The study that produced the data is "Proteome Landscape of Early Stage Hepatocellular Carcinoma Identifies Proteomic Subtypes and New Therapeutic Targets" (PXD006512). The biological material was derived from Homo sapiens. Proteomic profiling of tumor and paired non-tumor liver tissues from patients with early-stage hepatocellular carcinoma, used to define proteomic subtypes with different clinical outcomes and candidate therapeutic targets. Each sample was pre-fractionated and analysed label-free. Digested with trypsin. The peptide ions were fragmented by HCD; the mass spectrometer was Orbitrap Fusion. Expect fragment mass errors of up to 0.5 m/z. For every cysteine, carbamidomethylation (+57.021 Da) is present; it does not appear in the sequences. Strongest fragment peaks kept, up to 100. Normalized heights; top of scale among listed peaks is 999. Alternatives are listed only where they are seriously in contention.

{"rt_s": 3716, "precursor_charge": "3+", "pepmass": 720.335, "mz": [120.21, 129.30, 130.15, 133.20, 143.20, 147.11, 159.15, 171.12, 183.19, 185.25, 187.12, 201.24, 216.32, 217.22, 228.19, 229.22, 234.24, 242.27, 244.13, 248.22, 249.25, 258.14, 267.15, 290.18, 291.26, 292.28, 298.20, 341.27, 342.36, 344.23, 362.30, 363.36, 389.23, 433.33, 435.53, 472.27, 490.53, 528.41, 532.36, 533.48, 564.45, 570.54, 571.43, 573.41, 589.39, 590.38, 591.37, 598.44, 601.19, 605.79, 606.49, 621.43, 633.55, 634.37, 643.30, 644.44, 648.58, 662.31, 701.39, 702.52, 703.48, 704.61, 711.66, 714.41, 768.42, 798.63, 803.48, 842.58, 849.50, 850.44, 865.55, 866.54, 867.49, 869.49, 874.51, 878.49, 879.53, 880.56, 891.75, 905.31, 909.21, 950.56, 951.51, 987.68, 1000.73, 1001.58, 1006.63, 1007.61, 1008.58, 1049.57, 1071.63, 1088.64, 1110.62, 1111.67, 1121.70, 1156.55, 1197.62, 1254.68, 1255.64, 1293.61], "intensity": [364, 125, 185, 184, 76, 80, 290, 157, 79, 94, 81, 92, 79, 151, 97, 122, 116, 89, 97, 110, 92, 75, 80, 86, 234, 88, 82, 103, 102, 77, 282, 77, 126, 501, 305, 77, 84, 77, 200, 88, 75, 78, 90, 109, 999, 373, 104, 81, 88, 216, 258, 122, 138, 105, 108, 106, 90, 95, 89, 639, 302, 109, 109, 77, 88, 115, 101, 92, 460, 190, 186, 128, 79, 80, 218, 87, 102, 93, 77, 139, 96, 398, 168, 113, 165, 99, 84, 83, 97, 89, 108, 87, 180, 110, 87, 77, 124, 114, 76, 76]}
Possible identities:
- LDCTTAGWGSCTFIGVAAGSK (0.99)
Molecular formula: C92H143N25O31S2
Backbone bonds with an ion: 16 of 20
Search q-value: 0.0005
Species: Homo sapiens
Specificity: one end was not made by the enzyme
Peak annotations:
y7	589.39
y8	702.52
y5	433.33
y9	849.50
y10	950.56
y7 isotope	590.38
immonium F	120.21
y8 isotope	703.48
immonium W	159.15
y4	362.30
y3	291.26
y6	532.36
y9 isotope	850.44
y1-17	130.15
y11	1110.62
y10 isotope	951.51
y5(2+) or y2-17	217.22
b3	389.23
y12	1197.62
b2	229.22
y2	234.24
y13	1254.68
y11 isotope	1111.67
b6	662.31
a2	201.24
b7-18	701.39
b10	1049.57
y6 isotope	533.48
y1	147.11
y2-18	216.32
b4-18	472.27
y4 isotope	363.36
y4-18	344.23
p-18(3+)	714.41
y13 isotope	1255.64